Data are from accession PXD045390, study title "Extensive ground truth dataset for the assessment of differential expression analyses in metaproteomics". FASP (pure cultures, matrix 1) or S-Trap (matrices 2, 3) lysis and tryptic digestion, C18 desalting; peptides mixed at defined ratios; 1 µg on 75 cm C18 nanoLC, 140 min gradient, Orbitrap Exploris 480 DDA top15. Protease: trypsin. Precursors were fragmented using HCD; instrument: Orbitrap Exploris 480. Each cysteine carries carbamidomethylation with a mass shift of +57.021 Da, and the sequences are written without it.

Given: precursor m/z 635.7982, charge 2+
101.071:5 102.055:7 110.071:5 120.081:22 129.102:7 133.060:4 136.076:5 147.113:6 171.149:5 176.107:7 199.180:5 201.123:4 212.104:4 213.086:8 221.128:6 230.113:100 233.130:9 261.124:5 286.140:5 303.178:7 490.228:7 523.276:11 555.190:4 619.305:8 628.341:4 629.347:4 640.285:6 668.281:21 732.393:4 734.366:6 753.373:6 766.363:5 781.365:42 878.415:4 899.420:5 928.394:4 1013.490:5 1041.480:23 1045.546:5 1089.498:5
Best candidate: AGECHLIPYPN (confident)
Modified residues: only the fixed ones
Elemental formula: C56H83N15O17S
Calculated mass: 1269.5812 Da
Mass error: +0.5 ppm
Explained intensity: 66%
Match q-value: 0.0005
Specificity: one end was not made by the enzyme
What each peak is:
101.071  a2
102.055  imm(E)
110.071  imm(H)
133.060  y1
136.076  imm(Y)
212.104  y2-H2O
213.086  y2-NH3
230.113  y2
233.130  internal-PY-CO
261.124  internal-PY
490.228  y4
640.285  a6
668.281  b6
753.373  a7
781.365  b7
878.415  b8
1013.490  y8
1041.480  b9